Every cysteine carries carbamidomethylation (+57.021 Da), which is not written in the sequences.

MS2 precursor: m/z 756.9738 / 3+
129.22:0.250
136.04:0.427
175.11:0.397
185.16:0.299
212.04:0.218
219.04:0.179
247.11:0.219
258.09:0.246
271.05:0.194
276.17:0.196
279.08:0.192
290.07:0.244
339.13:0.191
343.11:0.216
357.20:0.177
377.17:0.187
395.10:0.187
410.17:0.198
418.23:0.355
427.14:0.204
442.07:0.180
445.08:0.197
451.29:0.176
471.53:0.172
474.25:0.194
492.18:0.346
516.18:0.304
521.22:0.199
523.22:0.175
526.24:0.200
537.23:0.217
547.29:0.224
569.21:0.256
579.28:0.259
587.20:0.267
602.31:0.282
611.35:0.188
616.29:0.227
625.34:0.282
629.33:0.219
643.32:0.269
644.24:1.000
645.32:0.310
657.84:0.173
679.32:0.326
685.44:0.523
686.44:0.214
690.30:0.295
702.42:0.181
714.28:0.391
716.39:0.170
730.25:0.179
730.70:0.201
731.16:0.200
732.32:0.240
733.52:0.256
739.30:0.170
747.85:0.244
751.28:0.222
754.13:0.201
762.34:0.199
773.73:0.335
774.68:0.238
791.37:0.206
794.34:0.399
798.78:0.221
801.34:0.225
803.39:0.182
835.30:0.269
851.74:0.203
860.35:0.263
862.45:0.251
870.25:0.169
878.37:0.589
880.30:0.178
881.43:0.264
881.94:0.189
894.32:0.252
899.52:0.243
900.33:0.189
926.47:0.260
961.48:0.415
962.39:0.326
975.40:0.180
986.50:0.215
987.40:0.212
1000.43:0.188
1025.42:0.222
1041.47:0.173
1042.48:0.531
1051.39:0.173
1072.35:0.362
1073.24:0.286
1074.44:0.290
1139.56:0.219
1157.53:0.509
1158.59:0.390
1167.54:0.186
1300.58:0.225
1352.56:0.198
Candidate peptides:
* NCDNDSM[+15.9949]MFLM[+15.9949]SFPEKDR [fair, 65%]
* NCDNDSMM[+15.9949]FLM[+15.9949]SFPEKDR [speculative, 35%]
Protein match: 4-hydroxybenzoate brominase (decarboxylating) (Tery_3826, Q10Y04)
Protein positions: 593-610
Organism: Trichodesmium erythraeum
Peak labels (first sequence):
175.11 y1
247.11 a2
290.07 y2
418.23 y3
547.29 y4
643.32 y10²⁺
644.24 y5
645.32 y5+i
751.28 prec-H2O³⁺
791.37 y6
860.35 y7-H2O
878.37 y7
926.47 b15²⁺
1025.42 y8

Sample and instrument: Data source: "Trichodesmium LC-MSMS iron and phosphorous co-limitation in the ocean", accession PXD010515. Taxon: Trichodesmium erythraeum IMS101. Sample conditions: strain: IMS101. Proteins were subjected to digestion with trypsin. Measurements were performed with Orbitrap Fusion as the instrument. Fragments were measured at unit resolution, so match them within 0.5 m/z.